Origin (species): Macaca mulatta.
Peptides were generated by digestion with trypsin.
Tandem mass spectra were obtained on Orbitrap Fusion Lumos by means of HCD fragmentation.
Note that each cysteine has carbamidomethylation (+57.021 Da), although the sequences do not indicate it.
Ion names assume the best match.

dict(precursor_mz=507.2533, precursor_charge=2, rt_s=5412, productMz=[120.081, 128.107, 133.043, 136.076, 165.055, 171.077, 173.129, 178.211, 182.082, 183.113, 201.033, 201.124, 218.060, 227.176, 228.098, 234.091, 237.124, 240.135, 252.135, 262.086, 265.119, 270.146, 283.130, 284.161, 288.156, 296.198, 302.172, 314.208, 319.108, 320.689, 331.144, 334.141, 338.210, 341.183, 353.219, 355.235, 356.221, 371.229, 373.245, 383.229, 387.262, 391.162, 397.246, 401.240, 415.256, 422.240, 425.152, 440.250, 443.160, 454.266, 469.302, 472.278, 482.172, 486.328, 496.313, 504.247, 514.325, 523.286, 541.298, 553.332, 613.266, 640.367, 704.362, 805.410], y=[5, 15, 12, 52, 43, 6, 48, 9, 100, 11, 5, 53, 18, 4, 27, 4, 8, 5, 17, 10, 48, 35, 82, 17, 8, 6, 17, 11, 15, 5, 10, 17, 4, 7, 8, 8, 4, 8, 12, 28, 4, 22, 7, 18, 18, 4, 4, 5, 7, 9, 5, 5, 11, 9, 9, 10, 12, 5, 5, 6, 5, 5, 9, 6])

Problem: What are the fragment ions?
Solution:
182.082: y1 +Y
283.130: y2 +T
443.160: y3 +C
613.266: y5 +LG
201.124: b2 +VT
288.156: b3 +S
401.240: b4 +L
514.325: b5 +L
265.119: y2-H2O
425.152: y3-H2O
482.172: y4-H2O
183.113: b2-H2O
270.146: b3-H2O
383.229: b4-H2O
496.313: b5-H2O
553.332: b6-H2O
173.129: a2
373.245: a4
486.328: a5
218.060: internal-GC
227.176: internal-LL
234.091: internal-CT-CO
262.086: internal-CT
284.161: internal-TSL-H2O
296.198: internal-SLL-H2O
302.172: internal-TSL
314.208: internal-SLL
319.108: internal-GCT
331.144: internal-LGC
371.229: internal-SLLG
415.256: internal-TSLL
133.043: imm. C(cam)
136.076: imm. Y

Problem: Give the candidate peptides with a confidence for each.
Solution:
#1 VTSLLGCTY: confident, 99%

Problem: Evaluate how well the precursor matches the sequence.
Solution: The theoretical m/z is 507.2522, which gives an error of +2.1 ppm.

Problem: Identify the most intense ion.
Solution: The ion y1 accounts for m/z 182.082: the last residue (Y), charge 1+.

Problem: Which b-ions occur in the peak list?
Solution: b2, b3, b4 and b5.